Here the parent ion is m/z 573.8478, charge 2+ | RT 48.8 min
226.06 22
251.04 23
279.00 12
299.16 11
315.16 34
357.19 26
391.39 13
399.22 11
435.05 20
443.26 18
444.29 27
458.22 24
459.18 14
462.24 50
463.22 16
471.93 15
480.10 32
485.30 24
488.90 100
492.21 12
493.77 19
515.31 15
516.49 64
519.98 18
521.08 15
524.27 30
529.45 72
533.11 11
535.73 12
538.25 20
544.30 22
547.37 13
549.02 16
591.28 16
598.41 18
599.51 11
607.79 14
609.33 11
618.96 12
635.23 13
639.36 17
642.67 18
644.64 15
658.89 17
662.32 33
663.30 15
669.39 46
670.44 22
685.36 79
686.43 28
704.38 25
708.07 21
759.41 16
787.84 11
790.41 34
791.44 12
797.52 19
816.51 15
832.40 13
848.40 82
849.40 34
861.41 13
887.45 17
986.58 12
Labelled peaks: y3+ +PKA (315.16) | y4+ +K (443.26) | y6+ +LL (669.39) | y7+ +K (797.52) | y7++ (399.22) | y8++ +A (435.05) | y9++ +Y (516.49) | b2+ +DY (279.00) | b5+ +AKL (591.28) | b6+ +L (704.38) | b7+ +K (832.40) | b9++ +PK (529.45) | a2+ (251.04) | y6+ 13C (670.44)
Possible peptides:
- DYAKLLKPKA [secure, 99%]
Mods: none | Molecular formula: C54H91N13O14 | Calculated monoisotopic mass: 1145.6808 Da | Mass error: +0.2 ppm | Matched intensity: 26% | Order taken from the database: P8-K9

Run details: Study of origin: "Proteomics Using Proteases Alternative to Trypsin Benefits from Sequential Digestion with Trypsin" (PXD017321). The sample material stems from Schizosaccharomyces pombe OY26. Sample conditions: strain: oy26; material: whole cell lysate; extract: in-gel digest with AspN. Proteins were cut into peptides with Asp-N. MS2 spectra: CID, acquired on LTQ Orbitrap Elite. Low-resolution MS/MS; allow 0.5 m/z on fragment masses.